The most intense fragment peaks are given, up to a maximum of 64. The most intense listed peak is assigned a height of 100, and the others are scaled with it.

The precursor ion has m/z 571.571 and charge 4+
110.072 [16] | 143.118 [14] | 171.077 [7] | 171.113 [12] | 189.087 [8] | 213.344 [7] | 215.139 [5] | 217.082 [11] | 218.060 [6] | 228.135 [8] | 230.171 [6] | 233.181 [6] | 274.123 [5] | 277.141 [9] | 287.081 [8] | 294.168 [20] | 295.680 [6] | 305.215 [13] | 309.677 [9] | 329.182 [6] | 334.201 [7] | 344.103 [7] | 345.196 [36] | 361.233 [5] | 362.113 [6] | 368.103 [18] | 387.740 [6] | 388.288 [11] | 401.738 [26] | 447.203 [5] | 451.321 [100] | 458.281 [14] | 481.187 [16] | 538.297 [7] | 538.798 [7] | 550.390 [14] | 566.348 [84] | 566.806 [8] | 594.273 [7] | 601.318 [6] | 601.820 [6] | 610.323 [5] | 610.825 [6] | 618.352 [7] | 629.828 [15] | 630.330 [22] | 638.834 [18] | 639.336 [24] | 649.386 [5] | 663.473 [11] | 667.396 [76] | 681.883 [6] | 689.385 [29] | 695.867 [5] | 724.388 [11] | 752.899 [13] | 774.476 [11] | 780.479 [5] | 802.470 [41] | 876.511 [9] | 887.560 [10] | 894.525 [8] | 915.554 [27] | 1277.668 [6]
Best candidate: HRPQVAIIC[Carbamidomethyl]GSGLGGLTDK[TMTpro] 99%
PTMs: carbamidomethylation on C9 and a TMTpro tag on K19
Intensity explained: 80%
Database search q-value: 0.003
Protein: Purine nucleoside phosphorylase (PNP, P00491)
Residues: 23-41
Species: Homo sapiens
Neutral mass: 2282.255 Da
Order not fixed by the main ion series: H1-R2, P3-V5
Annotated peaks: 451.32 = y1+; 566.35 = y2+; 667.40 = y3+; 802.47 = b7+; 345.20 = b6++; 689.39 = b6+; 915.55 = b8+; 401.74 = b7++; 639.34 = b12++ 13C; 630.33 = b12-H2O++ 13C; 294.17 = b2+; 638.83 = b12++; 110.07 = imm(H); 629.83 = b12-H2O++; 143.12 = int VA-CO; 458.28 = b8++; 305.22 = intact tag; 171.11 = int VA; 774.48 = a7+; 217.08 = int TD; 887.56 = a8+; 309.68 = b5++; 876.51 = y6-H2O+; 277.14 = b2-NH3+; 566.81 = b10++; 189.09 = int TD-CO; 894.53 = y6+; 228.14 = int QV; 538.80 = b9++ 13C; 618.35 = b5+; 334.20 = y3++; 538.30 = b9++; 218.06 = int C[Carbamidomethyl]G; 601.32 = b5-NH3+; 362.11 = int C[Carbamidomethyl]GSG; 610.83 = b11++ 13C; 329.18 = int GGLT; 274.12 = int IC[Carbamidomethyl]; 649.39 = y3-H2O+; 610.32 = b11++; 215.14 = int LT; 780.48 = y4+

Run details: Species sampled: Homo sapiens. Sample conditions: material: cells; health: childhood B cell precursor acute lymphoblastic leukemia; extract: soluble protein after heat treatment; fraction: 55. enzyme=trypsin. Data were collected with HCD fragmentation on Q Exactive HF.